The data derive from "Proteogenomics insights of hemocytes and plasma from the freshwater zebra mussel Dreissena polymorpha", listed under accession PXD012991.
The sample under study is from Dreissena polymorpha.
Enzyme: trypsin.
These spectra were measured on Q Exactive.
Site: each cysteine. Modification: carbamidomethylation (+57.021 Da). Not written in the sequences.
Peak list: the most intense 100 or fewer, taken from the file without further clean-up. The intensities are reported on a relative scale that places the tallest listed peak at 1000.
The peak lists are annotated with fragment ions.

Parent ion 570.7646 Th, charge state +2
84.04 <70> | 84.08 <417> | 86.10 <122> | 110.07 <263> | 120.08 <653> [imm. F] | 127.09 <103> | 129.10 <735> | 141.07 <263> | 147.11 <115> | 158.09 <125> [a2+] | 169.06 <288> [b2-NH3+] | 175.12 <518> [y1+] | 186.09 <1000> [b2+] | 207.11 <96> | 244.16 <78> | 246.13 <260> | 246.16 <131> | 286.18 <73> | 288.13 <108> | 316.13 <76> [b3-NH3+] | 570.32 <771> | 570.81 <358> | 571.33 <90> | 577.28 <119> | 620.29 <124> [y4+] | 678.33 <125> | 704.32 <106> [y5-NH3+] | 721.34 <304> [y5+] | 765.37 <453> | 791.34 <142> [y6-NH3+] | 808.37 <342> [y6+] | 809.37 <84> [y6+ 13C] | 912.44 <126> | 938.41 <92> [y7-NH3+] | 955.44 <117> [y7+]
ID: ANFSTCNK(+43.01)R
Confidence: highly likely, 85%
Mods: carbamylation on K8
Formula: C45H73N17O16S
Calculated mass: 1139.5142 Da
Precursor mass error: +0.4 ppm
Matched intensity: 45%
Bonds covered: 5 of 8
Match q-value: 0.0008
Protein match: RRM domain-containing protein (DPMN_181080, A0A9D4DDS2)
Species: Dreissena polymorpha